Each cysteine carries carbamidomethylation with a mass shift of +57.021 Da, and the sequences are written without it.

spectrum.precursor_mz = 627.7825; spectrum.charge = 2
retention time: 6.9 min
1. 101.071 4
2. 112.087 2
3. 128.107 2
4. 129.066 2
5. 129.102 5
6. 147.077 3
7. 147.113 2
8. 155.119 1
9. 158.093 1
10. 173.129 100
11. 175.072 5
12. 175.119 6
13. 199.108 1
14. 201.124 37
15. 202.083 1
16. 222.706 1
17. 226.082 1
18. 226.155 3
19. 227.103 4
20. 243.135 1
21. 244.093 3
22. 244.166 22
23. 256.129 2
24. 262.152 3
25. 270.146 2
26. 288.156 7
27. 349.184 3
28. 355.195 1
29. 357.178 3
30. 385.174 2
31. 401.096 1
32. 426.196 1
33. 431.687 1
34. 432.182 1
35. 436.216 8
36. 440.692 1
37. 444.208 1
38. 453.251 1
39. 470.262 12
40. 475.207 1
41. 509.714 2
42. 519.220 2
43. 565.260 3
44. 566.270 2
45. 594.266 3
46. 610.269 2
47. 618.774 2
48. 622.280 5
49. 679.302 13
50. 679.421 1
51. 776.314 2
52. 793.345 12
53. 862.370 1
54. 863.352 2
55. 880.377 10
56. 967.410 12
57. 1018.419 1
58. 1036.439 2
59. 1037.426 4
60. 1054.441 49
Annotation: y1 at 175.119, y2 at 262.152, y3 at 349.184, y4 at 436.216, y5 at 565.260, y6 at 622.280, y7 at 679.302, y8 at 793.345, y9 at 880.377, y9^2 at 440.692, y10 at 967.410, y11 at 1054.441, b2 at 201.124, b3 at 288.156, y1-NH3 at 158.093, y8-NH3 at 776.314, y9-H2O at 862.370, y9-NH3 at 863.352, y9-H2O^2 at 431.687, y9-NH3^2 at 432.182, y10-H2O^2 at 475.207, y11-H2O at 1036.439, b3-H2O at 270.146, b4-H2O at 357.178, b5-H2O at 444.208, a2 at 173.129, parent-H2O^2 at 618.774, SS-CO internal at 147.077, SS internal at 175.072, SN internal at 202.083, GGE-H2O internal at 226.082, GGE internal at 244.093, immonium R-NH3 at 112.087
First choice: TVSSSNGGESSSR
Match confidence: 0.99
Precursor mass error: +1.6 ppm
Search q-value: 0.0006
From protein: PEST proteolytic signal-containing nuclear protein (PCNP, Q8WW12)
Position in protein: 35-47
Residues the ladder does not order: T1-V2

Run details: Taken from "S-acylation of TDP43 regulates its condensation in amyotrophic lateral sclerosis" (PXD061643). Taxon: Homo sapiens. Recorded for this sample: strain: SH-SY5Y; material: cells; genotype: TurboID-TDP43 C244A mutant; extract: streptavidin pull-down. Enzymatic digestion was performed using trypsin. Spectra from Q Exactive, fragmentation method HCD.